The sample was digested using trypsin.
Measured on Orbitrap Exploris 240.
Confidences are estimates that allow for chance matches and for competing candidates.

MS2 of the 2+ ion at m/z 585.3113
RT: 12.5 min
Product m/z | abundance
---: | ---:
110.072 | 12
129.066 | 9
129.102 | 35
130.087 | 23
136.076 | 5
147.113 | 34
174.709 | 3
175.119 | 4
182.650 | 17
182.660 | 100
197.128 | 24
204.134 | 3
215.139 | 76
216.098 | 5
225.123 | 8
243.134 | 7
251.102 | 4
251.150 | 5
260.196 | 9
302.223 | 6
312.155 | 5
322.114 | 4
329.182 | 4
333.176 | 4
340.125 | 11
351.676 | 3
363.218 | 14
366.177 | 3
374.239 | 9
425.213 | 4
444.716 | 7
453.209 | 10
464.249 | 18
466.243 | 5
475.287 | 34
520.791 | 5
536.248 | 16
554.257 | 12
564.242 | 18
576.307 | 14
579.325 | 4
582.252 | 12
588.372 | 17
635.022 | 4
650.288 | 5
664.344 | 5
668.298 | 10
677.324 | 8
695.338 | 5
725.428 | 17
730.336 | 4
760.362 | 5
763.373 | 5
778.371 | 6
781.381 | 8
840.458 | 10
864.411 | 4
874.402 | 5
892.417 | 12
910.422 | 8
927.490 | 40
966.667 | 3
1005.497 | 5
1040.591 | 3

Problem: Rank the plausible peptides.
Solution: EISDHVTQLK
Confidence: confident

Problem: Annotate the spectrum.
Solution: 110.072 [imm(H)]; 129.102 [y1-18]; 130.087 [y1-17]; 147.113 [y1]; 215.139 [a2]; 225.123 [b2-18]; 243.134 [b2]; 260.196 [y2]; 312.155 [b3-18]; 322.114 [internal SDH-18]; 329.182 [internal VTQ]; 340.125 [internal SDH]; 363.218 [y6^2+]; 453.209 [internal ISDH]; 464.249 [y8^2+]; 466.243 [internal HVTQ]; 520.791 [y9^2+]; 554.257 [a5]; 564.242 [b5-18]; 576.307 [precursor-18^2+]; 582.252 [b5]; 588.372 [y5]; 725.428 [y6]; 840.458 [y7]; 892.417 [b8-18]; 910.422 [b8]; 927.490 [y8]; 1005.497 [b9-18]